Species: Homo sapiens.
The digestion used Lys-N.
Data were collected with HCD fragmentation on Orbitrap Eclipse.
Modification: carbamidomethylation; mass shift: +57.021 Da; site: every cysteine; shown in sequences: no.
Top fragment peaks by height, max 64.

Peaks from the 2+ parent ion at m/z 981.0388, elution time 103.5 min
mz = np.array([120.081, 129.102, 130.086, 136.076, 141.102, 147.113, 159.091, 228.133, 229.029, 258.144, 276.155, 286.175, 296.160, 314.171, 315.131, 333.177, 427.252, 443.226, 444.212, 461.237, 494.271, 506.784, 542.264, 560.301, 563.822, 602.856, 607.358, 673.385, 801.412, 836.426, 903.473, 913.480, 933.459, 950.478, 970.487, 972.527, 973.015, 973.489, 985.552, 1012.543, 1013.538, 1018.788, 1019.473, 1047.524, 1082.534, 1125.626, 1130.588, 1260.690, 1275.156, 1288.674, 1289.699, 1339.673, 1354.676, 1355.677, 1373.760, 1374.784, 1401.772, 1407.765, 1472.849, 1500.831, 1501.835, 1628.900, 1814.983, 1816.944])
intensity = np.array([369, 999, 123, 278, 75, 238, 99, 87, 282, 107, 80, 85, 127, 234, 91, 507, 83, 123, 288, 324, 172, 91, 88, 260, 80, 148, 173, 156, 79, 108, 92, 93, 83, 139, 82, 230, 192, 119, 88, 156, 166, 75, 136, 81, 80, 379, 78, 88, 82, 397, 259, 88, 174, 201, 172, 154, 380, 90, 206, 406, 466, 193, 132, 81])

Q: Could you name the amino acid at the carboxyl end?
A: K (lysine).

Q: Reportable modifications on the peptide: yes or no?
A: Yes, namely acetylation on the N-terminus.

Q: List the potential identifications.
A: [Acetyl]-ASLLQSDRVLYLVQGEK
Confidence: 99%
Lower-ranked matches: none close

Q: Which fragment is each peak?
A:
147.113  y(1)
276.155  y(2)
333.177  y(3)
461.237  y(4)
560.301  y(5)
673.385  y(6)
602.856  y(10)^2
314.171  b(3)
427.252  b(4)
913.480  b(8)
1012.543  b(9)
506.784  b(9)^2
1125.626  b(10)
1288.674  b(11)
1401.772  b(12)
1500.831  b(13)
1628.900  b(14)
1814.983  b(16)
129.102  y(1)-H2O
130.086  y(1)-NH3
258.144  y(2)-H2O
443.226  y(4)-H2O
444.212  y(4)-NH3
296.160  b(3)-H2O
286.175  a(3)
1260.690  a(11)
1472.849  a(13)
972.527  p-NH3^2
228.133  VQ internal
315.131  QGE internal
136.076  Y immonium
1501.835  b(13)+i

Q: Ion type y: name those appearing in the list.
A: y1, y2, y3, y4, y5, y6 and y10.